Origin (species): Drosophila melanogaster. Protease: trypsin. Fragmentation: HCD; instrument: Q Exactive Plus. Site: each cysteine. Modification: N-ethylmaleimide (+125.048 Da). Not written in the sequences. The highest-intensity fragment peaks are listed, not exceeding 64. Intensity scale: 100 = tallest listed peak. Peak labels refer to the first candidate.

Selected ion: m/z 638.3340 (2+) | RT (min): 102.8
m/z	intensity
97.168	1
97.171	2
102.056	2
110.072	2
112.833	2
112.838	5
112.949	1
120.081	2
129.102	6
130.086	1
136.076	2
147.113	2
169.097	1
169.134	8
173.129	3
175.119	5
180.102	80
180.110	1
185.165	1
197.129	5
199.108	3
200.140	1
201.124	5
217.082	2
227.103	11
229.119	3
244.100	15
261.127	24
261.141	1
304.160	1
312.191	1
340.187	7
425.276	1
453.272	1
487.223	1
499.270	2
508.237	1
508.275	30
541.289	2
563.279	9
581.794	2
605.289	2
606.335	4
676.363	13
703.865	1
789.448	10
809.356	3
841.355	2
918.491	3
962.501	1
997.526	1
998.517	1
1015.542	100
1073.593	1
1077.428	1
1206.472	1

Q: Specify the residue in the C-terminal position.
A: R, arginine.

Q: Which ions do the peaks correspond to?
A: {"102.056": "E immonium", "173.129": "int(IS-CO)", "175.119": "y(1)", "197.129": "b(2)-CH4SO", "199.108": "int(PE-CO)", "201.124": "int(IS)", "227.103": "int(PE)", "261.127": "b(2)", "304.160": "y(2)", "340.187": "int(PEI)", "453.272": "int(PEII)", "487.223": "b(4)", "499.270": "y(9)-H2O 2+", "508.275": "y(9) 2+", "563.279": "y(5)", "581.794": "y(10) 2+", "606.335": "precursor-CH4SO 2+", "676.363": "y(6)", "789.448": "y(7)", "918.491": "y(8)", "997.526": "y(9)-H2O", "998.517": "y(9)-NH3", "1015.542": "y(9)"}

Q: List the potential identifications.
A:
* LM(ox)PEIISTAER (prob. 99%)

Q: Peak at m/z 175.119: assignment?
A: The peak at m/z 175.119 is assigned to y(1), which represents the last residue (R), charge 1+.

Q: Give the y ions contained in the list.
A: y1, y2, y5, y6, y7, y8, y9 and y10.